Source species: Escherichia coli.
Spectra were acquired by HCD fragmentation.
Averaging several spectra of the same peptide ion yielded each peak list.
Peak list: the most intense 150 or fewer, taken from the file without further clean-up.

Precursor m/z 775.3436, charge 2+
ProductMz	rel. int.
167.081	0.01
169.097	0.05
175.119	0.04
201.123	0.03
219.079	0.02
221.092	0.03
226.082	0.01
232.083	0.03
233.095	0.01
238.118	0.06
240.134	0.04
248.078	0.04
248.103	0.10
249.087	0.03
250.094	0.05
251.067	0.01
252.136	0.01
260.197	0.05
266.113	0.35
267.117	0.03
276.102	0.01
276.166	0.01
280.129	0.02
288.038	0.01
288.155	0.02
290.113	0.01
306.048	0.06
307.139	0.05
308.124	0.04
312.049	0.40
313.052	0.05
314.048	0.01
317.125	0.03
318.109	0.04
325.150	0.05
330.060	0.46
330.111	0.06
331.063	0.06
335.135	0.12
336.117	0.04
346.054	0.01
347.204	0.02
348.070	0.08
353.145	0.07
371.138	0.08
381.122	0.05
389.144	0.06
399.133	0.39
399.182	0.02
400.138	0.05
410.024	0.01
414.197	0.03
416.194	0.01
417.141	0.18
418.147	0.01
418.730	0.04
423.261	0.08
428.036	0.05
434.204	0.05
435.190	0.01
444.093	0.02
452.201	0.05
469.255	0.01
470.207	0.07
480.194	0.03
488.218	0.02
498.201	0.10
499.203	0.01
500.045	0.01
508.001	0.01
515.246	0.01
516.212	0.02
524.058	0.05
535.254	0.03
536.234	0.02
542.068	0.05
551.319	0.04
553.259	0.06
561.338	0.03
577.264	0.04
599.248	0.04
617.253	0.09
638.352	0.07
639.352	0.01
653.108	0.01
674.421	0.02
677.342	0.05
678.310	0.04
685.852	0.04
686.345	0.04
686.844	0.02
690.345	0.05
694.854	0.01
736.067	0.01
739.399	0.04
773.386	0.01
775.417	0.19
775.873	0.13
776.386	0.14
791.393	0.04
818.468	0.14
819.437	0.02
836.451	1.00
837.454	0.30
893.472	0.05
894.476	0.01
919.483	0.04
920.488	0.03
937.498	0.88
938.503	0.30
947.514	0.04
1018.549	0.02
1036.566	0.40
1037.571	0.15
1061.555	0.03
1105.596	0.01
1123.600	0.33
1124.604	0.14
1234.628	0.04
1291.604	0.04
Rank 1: E[Glu->pyro-Glu]M[Oxidation]DDNEGSLTLATR, highly likely
Modified residues: cyclisation to pyroglutamate on E1 and oxidation on M2 | Molecular formula: C61H100N18O27S | Calculated monoisotopic mass: 1548.6726 Da | Matched intensity: 4%
Explained peaks:
175.119,y1
276.166,y2
347.204,y3
561.338,y5
674.421,y6
818.468,y8
947.514,y9
1061.555,y10
1291.604,y12